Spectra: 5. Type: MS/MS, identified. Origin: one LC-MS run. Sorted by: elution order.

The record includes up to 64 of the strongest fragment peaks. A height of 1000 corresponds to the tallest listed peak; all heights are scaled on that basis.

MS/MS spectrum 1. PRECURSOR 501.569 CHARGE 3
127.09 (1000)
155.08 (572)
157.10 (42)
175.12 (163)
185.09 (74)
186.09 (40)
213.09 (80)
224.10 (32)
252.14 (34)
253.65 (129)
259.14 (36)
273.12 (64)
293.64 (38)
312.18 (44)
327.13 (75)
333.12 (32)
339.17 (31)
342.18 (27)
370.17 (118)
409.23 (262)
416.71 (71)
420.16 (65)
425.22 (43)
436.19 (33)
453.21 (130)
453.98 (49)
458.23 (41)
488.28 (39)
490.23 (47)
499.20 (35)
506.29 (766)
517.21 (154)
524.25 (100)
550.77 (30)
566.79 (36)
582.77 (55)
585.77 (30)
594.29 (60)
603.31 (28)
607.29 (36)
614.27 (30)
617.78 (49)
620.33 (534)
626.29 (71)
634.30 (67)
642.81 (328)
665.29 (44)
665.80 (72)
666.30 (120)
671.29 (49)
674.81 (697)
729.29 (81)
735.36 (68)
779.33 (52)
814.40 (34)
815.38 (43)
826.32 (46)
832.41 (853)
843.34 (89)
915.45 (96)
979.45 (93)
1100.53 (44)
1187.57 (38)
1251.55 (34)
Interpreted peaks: 175.12: y1 +R, 312.18: y2 +H, 409.23: y3 +P, 506.29: y4 +P, 253.65: y4++, 620.33: y5 +N, 735.36: y6 +D, 832.41: y7 +P, 416.71: y7++, 979.45: y8 +M(ox), 490.23: y8++, 582.77: y10++ +GQ, 1251.55: y11 +S, 626.29: y11++, 674.81: y12++ +P, 155.08: b2 +GP, 252.14: b3 +P, 339.17: b4 +S, 524.25: b6 +GQ, 671.29: b7 +M(ox), 488.28: y4-H2O, 603.31: y5-NH3, 814.40: y7-H2O, 815.38: y7-NH3, 915.45: y8-CH4SO, 458.23: y8-CH4SO++, 1100.53: y10-CH4SO, 550.77: y10-CH4SO++, 1187.57: y11-CH4SO, 594.29: y11-CH4SO++, 617.78: y11-NH3++, 642.81: y12-CH4SO++, 665.80: y12-H2O++, 666.30: y12-NH3++, 607.29: b7-CH4SO, 127.09: a2, 157.10: int PS-CO, 185.09: int PS, 186.09: int GQ, 213.09: int PD, 273.12: int SGQ, 327.13: int PDN, 333.12: int GQM(ox), 370.17: int PSGQ, 420.16: int SGQM(ox), 517.21: int PSGQM(ox), 614.27: int PPSGQM(ox)
Peptide call: GPPSGQM(ox)PDNPPHR (confidence 99%)
Elemental formula: C62H95N21O21S
Backbone bonds with an ion: 11 of 13
Order not fixed by the main ion series: G1-P2, G5-Q6

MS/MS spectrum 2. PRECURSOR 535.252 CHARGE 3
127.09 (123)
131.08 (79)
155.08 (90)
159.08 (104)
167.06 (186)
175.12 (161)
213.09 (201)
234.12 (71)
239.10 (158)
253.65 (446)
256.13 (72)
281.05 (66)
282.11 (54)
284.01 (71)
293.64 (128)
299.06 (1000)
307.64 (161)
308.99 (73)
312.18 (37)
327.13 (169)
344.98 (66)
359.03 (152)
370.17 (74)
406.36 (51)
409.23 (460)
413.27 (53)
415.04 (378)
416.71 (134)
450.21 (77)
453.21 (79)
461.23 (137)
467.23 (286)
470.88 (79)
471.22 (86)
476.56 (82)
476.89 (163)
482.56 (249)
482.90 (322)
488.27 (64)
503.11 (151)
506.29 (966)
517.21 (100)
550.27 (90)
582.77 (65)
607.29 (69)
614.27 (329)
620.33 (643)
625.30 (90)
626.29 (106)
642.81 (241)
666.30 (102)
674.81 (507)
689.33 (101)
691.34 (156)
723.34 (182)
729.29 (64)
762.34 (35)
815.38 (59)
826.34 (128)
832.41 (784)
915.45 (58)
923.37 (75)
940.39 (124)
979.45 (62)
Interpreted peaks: 175.12: y1 +R, 312.18: y2 +H, 409.23: y3 +P, 506.29: y4 +P, 253.65: y4++, 620.33: y5 +N, 832.41: y7 +PD, 416.71: y7++, 979.45: y8 +M(ox), 582.77: y10++ +GQ, 674.81: y12++ +PS, 450.21: y12+++, 723.34: y13++ +P, 482.56: y13+++, 159.08: b2 +TG, 256.13: b3 +P, 625.30: b7, 815.38: y7-NH3, 915.45: y8-CH4SO, 642.81: y12-CH4SO++, 666.30: y12-NH3++, 691.34: y13-CH4SO++, 607.29: b7-H2O, 131.08: a2, 127.09: int GP-CO, 155.08: int GP, 213.09: int PD, 327.13: int PDN, 370.17: int PSGQ, 467.23: int PPSGQ, 517.21: int PSGQM(ox), 614.27: int PPSGQM(ox), 482.90: y13+++ isotope
Peptide call: TGPPSGQM(ox)PDNPPHR (confidence 99%)
Elemental formula: C66H102N22O23S
Backbone bonds with an ion: 10 of 14
Order not fixed by the main ion series: T1-G2, P4-S5, G6-Q7, P9-D10

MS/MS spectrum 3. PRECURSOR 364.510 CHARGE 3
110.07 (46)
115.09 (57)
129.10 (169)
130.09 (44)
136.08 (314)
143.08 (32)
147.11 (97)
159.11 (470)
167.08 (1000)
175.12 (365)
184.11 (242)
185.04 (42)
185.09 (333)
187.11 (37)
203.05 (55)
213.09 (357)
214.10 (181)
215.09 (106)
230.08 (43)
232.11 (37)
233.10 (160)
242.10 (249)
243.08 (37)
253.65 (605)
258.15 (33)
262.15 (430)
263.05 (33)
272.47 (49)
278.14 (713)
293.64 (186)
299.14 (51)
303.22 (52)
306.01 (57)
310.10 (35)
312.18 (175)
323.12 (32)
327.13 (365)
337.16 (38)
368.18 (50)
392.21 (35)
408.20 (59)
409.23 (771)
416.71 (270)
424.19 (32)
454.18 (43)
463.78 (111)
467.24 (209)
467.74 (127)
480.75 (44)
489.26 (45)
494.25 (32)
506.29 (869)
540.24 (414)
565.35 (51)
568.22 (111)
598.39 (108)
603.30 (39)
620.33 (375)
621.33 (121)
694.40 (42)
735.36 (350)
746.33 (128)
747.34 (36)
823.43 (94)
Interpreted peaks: 175.12: y1 +R, 312.18: y2 +H, 409.23: y3 +P, 506.29: y4 +P, 253.65: y4++, 620.33: y5 +N, 735.36: y6 +D, 368.18: y6++, 416.71: y7++ +P, 278.14: y7+++, 392.21: y3-NH3, 489.26: y4-NH3, 603.30: y5-NH3, 408.20: y7-NH3++, 242.10: b2-H2O, 243.08: b2-NH3, 454.18: b4-H2O, 568.22: b5-H2O, 232.11: a2, 327.13: int PDN, 424.19: int PDNP, 110.07: immonium H
Peptide call: QMPDNPPHR (confidence 99%)
Elemental formula: C45H70N16O14S
Backbone bonds with an ion: 7 of 8
Order not fixed by the main ion series: Q1-M2

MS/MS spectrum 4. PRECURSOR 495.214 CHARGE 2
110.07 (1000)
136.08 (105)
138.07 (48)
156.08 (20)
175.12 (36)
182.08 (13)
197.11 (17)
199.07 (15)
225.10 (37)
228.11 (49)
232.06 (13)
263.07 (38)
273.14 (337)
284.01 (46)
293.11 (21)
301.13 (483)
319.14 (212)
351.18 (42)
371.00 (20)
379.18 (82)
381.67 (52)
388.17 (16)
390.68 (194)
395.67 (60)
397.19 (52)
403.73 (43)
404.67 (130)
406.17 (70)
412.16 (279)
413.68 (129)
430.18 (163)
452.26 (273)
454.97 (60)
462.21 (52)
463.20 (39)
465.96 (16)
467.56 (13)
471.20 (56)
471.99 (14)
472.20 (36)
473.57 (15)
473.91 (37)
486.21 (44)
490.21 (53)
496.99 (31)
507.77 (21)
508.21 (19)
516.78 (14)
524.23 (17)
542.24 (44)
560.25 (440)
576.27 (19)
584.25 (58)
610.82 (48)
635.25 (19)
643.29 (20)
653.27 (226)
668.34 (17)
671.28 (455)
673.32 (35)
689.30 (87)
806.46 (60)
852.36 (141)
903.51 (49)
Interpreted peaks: 182.08: y1 +Y, 319.14: y2 +H, 406.17: y3 +S, 463.20: y4 +G, 560.25: y5 +P, 689.30: y6 +E, 852.36: y7 +Y, 301.13: b2 +HY, 430.18: b3 +E, 584.25: b5 +PG, 671.28: b6 +S, 404.67: b7++ +H, 388.17: y3-H2O, 542.24: y5-H2O, 412.16: b3-H2O, 653.27: b6-H2O, 395.67: b7-H2O++, 273.14: a2, 486.21: p-H2O++, 197.11: int SH-CO, 225.10: int SH, 293.11: int YE, 379.18: int PGSH, 110.07: immonium H, 136.08: immonium Y
Peptide call: HYEPGSHY (confidence 99%)
Elemental formula: C45H56N12O14
Backbone bonds with an ion: 7 of 7
Order not fixed by the main ion series: none

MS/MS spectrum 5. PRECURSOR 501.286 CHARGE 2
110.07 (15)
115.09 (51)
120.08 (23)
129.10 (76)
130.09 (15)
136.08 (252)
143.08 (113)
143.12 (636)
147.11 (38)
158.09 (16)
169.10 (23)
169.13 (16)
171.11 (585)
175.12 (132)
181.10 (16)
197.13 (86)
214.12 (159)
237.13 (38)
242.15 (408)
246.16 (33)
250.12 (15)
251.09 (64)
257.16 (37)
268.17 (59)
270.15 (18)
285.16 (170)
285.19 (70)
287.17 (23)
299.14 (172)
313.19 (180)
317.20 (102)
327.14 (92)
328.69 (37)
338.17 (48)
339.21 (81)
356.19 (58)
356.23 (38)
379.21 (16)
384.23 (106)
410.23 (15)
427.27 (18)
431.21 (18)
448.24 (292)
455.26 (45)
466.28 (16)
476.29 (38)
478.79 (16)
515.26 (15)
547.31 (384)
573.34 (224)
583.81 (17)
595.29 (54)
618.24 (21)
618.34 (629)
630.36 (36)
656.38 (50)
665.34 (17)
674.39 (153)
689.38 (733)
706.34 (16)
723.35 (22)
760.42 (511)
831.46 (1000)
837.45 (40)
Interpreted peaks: 175.12: y1 +R, 246.16: y2 +A, 317.20: y3 +A, 448.24: y4 +M, 547.31: y5 +V, 618.34: y6 +A, 689.38: y7 +A, 760.42: y8 +A, 831.46: y9 +A, 171.11: b2 +AV, 242.15: b3 +A, 313.19: b4 +A, 384.23: b5 +A, 455.26: b6 +A, 158.09: y1-NH3, 431.21: y4-NH3, 143.12: a2, 285.19: a4, 356.23: a5, 115.09: int AA-CO, 143.08: int AA, 214.12: int AAA, 285.16: int AAAA
Peptide call: AVAAAAVMAAR (confidence 99%)
Elemental formula: C42H76N14O12S
Backbone bonds with an ion: 9 of 10
Order not fixed by the main ion series: A1-V2

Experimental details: The specimen is from Homo sapiens. The technique used to fragment the peptides was HCD.